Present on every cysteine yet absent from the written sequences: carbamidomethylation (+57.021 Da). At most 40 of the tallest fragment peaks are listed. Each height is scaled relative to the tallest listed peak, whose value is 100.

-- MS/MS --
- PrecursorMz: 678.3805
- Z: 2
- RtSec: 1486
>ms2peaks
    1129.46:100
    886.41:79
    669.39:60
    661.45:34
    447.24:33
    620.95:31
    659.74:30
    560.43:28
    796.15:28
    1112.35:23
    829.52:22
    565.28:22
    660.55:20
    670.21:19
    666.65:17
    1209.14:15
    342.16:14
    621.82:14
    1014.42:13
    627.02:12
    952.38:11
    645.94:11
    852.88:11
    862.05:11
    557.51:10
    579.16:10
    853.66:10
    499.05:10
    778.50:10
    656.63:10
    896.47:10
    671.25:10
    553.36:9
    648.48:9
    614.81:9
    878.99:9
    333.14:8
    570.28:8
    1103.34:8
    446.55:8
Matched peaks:
333.14,y3 +GEK
447.24,y4 +N
560.43,y5 +L
829.52,y8 +GVL
886.41,y9 +G
1014.42,y10 +Q
1129.46,y11 +D
565.28,y11²⁺
342.16,b3 +LID
778.50,b8-H2O
669.39,p-H2O²⁺
Candidate: LIDQGGVLLNGEK
Match confidence: 99%
Mods: none
Chemical formula: C59H102N16O20
Calculated mass: 1354.7456 Da
Error: +0.6 ppm
Bonds covered: 7 of 12
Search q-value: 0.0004
Source protein: Tyrosine--tRNA ligase (tyrS, A0A1F2PKD1)
Protein positions: 363-375
Protein's organism: Acetobacterium wieringae

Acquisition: The study's record names Acetobacterium wieringae and Anaerotignum neopropionicum DSM 3847. Protein digestion was performed with trypsin. Measured on LTQ Orbitrap (CID). Fragment masses are of low resolution, good to about 0.5 m/z.